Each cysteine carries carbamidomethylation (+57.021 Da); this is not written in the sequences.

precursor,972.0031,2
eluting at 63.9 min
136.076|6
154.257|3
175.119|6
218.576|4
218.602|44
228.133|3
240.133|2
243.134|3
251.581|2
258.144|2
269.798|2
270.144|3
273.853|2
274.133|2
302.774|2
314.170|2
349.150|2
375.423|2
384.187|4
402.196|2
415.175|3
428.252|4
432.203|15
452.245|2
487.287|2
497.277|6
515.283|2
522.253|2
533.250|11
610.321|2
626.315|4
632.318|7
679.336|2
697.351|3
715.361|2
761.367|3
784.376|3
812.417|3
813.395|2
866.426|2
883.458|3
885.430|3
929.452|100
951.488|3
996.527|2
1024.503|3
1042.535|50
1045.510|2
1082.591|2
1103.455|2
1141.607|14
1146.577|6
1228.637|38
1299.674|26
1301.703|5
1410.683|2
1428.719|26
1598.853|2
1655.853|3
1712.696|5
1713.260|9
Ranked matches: {"SSLGGLEASVLPAEVTPCR": "very strong"}
Molecular formula: C82H139N23O29S; Monoisotopic mass: 1941.9830 Da; Mass error: +4.5 ppm; Bond coverage: 13 of 18; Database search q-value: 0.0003; Taxon: Drosophila melanogaster; Precursor neutral mass: 1941.992 Da; Order not fixed by the main ion series: S1-L3, P12-A13, P17-C18
Explained peaks: 175.119 y1, 228.133 internal-LGG, 240.133 internal-SLG-H2O, 243.134 internal-LE, 258.144 internal-SLG, 270.144 b3-H2O, 314.170 internal-LEA, 384.187 b5-H2O, 402.196 b5, 415.175 y3-NH3, 432.203 y3, 487.287 a6, 497.277 b6-H2O, 515.283 b6, 533.250 y4, 626.315 b7-H2O, 632.318 y5, 697.351 b8-H2O, 715.361 b8, 761.367 y6, 883.458 b10-H2O, 929.452 y8, 1042.535 y9, 1141.607 y10, 1228.637 y11, 1299.674 y12, 1428.719 y13, 1655.853 y16

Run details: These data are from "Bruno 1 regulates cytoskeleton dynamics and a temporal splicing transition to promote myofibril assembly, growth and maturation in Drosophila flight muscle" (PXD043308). The analysed material came from Drosophila melanogaster. Conditions of this sample: material: flight muscle. Proteins were digested with trypsin. Fragmentation: HCD; instrument: Q Exactive HF.